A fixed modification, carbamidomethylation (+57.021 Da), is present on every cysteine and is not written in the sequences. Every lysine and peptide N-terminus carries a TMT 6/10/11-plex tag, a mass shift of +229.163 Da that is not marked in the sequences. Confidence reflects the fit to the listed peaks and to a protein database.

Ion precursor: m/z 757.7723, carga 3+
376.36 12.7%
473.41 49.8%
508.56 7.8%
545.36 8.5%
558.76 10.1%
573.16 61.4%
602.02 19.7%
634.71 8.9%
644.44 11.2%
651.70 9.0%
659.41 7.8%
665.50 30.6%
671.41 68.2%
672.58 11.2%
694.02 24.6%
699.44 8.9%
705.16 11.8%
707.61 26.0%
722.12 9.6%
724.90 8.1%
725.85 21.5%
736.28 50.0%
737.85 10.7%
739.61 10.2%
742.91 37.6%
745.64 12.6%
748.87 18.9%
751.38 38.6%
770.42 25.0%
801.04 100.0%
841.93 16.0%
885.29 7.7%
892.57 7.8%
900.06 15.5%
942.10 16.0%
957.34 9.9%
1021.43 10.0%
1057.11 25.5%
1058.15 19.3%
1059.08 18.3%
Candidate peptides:
  WEKLEGQGDVPTPK	firm
Modifications: only the fixed ones | Calculated mass: 2270.2879 Da | Error: +3.1 ppm | Share of listed intensity explained: 52% | Bonds covered: 9 of 13 | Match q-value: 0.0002 | Protein match: Protein SGT1 homolog (SUGT1, Q9Y2Z0) | Protein positions: 254-267 | Organism: Homo sapiens | Observed mass: 2270.295 Da | Order not fixed by the main ion series: W1-E2, K3-L4, G6-Q7, P11-T12
Fragment annotation: b10++ 801.04 | y4 671.41 | b5++ 573.16 | y2 473.41 | b9++ 751.38 | b7++ 665.50 | y5 770.42 | b8++ 694.02 | b12++ 900.06 | y1 376.36 | y4 isotope 672.58 | b2 545.36 | b4++ 508.56

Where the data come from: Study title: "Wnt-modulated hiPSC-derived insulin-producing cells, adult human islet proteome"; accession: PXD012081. Species: Homo sapiens. Enzyme: trypsin. Fragmentation was carried out by CID, with Orbitrap Fusion as the instrument. Fragment masses are of low resolution, good to about 0.5 m/z.